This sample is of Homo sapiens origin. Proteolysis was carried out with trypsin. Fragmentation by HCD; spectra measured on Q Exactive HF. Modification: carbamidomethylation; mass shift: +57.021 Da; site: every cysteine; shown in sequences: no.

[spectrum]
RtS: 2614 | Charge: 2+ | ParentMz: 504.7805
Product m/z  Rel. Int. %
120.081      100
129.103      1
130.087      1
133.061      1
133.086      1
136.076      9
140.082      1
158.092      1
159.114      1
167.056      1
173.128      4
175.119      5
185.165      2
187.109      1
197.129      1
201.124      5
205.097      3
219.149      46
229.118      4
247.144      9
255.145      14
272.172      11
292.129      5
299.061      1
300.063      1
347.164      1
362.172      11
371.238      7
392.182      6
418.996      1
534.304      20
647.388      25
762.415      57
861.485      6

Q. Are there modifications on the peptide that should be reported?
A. No modifications to list.

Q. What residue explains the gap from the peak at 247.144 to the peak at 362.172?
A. Taking the difference yields 115.028, in agreement with aspartate (D), residue mass 115.027.

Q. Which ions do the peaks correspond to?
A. 175.119 y1 +R, 272.172 y2 +P, 371.238 y3 +V, 534.304 y4 +Y, 647.388 y5 +L, 762.415 y6 +D, 861.485 y7 +V, 247.144 b2 +FV, 362.172 b3 +D, 158.092 y1-NH3, 255.145 y2-NH3, 219.149 a2, 197.129 internal-VP, 201.124 internal-DL-CO, 229.118 internal-DL, 392.182 internal-DLY, 120.081 immonium F, 136.076 immonium Y

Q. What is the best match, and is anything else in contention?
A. FVDLYVPR
ID confidence: 0.99

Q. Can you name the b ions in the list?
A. b2 and b3.

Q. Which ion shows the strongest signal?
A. m/z 120.081 corresponds to immonium F, i.e. the immonium ion of phenylalanine.